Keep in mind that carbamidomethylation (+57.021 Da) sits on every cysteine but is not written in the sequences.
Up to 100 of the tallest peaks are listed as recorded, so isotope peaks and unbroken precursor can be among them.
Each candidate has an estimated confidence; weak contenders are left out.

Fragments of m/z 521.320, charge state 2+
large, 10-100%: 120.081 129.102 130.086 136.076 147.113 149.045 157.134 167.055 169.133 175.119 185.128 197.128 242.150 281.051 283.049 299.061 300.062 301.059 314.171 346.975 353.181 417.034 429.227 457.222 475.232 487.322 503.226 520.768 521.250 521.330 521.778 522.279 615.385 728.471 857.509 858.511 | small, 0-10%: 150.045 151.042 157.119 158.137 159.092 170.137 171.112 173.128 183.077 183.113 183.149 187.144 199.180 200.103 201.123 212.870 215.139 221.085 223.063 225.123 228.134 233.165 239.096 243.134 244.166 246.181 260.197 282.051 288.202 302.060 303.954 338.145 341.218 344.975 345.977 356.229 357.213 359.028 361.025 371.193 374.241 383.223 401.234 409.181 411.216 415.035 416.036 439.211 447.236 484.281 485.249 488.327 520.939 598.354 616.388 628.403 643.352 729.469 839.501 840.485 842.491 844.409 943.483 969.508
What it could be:
#1 AIELQLQVK: almost certain
Modified residues: none | Elemental formula: C47H84N12O14 | Intensity explained: 35% | Bonds covered: 7 of 8 | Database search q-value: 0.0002 | Species: Homo sapiens | Order taken from the database: A1-I2
Labelled peaks: y(1)-H2O at 129.102, y(1)-NH3 at 130.086, y(1) at 147.113, a(2) at 157.134, a(2) isotope at 158.137, b(2) at 185.128, y(4)++ at 244.166, y(2) at 246.181, b(3) at 314.171, int. LQV at 341.218, int. ELQ-H2O at 353.181, y(3)-H2O at 356.229, y(3)-NH3 at 357.213, int. ELQ at 371.193, y(3) at 374.241, y(4) at 487.322, y(4) isotope at 488.327, y(5)-NH3 at 598.354, y(5) at 615.385, y(5) isotope at 616.388, y(6) at 728.471, y(6) isotope at 729.469, y(7)-H2O at 839.501, y(7)-NH3 at 840.485, y(7) at 857.509, y(7) isotope at 858.511

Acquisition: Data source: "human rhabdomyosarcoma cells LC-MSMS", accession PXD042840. In terms of species, the sample is from Homo sapiens. Experimental condition: run type: blank. The proteins had been digested by trypsin. MS/MS on Q Exactive HF, fragmentation by HCD.